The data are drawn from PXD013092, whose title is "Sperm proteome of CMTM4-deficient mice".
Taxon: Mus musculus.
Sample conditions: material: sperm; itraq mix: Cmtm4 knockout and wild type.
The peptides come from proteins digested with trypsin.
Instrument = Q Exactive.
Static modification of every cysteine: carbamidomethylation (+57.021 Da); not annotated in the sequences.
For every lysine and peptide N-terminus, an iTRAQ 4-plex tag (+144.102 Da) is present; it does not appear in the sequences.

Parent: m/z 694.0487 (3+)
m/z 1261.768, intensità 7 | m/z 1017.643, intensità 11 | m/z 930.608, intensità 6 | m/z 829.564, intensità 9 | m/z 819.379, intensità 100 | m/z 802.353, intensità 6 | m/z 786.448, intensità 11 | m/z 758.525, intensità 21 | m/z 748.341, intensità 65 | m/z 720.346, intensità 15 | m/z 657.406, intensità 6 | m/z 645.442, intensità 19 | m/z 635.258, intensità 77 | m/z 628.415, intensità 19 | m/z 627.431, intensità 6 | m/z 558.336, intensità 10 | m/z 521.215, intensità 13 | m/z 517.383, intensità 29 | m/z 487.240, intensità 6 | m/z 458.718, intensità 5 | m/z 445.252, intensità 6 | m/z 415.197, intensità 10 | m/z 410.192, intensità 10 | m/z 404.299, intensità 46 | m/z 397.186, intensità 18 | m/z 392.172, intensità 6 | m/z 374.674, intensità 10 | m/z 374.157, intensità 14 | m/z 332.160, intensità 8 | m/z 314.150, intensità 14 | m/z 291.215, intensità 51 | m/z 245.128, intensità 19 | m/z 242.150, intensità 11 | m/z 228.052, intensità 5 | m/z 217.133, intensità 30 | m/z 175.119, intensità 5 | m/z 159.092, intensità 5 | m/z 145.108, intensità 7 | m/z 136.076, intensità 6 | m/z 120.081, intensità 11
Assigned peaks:
291.22  y1 +K
404.30  y2 +L
517.38  y3 +L
645.44  y4 +Q
758.53  y5 +L
829.56  y6 +A
930.61  y7 +T
1017.64  y8 +S
1261.77  y10 +PF
392.17  b2 +SC
521.22  b3 +E
635.26  b4 +N
748.34  b5 +L
819.38  b6 +A
627.43  y4-H2O
628.42  y4-NH3
802.35  b6-NH3
720.35  a5
217.13  internal PF-CO
242.15  internal LQ
245.13  internal PF
314.15  internal PFS-H2O
332.16  internal PFS
120.08  immonium F
145.11  tag ion
First choice: SCENLAPFSTALQLLK
Certainty: firm
PTMs: only the fixed ones
Monoisotopic mass: 2079.1278 Da
Share of listed intensity explained: 83%
Protein match: Aminoacyl tRNA synthase complex-interacting multifunctional protein 2 (Aimp2, Q8R010)
Protein positions: 305-320
Measured neutral mass: 2079.124 Da